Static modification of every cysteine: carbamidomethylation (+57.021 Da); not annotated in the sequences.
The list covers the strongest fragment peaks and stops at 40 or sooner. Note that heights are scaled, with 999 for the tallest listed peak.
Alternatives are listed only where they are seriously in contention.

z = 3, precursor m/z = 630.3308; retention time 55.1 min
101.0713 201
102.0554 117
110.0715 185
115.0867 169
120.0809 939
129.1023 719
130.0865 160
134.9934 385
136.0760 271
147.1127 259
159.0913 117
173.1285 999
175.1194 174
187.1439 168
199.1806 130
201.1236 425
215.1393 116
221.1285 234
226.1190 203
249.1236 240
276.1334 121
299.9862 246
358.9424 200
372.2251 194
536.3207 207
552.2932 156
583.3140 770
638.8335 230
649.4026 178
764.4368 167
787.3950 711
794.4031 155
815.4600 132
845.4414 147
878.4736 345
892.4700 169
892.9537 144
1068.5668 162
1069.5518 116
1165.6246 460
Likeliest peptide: SLFTFQPPDAKDGLPQK (probable)
Calculated mass: 1887.9731 Da
Organism: Homo sapiens
Order taken from the database: S1-L2, F3-Q6, P8-L14, P15-Q16
Peak annotations: immonium Q = 101.0713, immonium F = 120.0809, y1-H2O = 129.1023, y1-NH3 = 130.0865, y1 = 147.1127, a2 = 173.1285, b2 = 201.1236, internal-FT-CO = 221.1285, internal-QP = 226.1190, internal-FT = 249.1236, internal-FQ = 276.1334, y3 = 372.2251, y11^2+ = 583.3140, y12-NH3^2+ = 638.8335, y16-H2O^2+ = 892.4700, y10 = 1068.5668, y11 = 1165.6246

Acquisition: The origin of the sample is Homo sapiens. Conditions of this sample: run type: fraction series; material: ureter tissue; clinical group: healthy; extract: whole tissue protein extract, OFFGel isoelectric focusing prefractionation, tryptic digest; method: Q Exactive, 120 min reversed-phase gradient, DDA; fraction: OFFGel fraction 6. These are HCD spectra.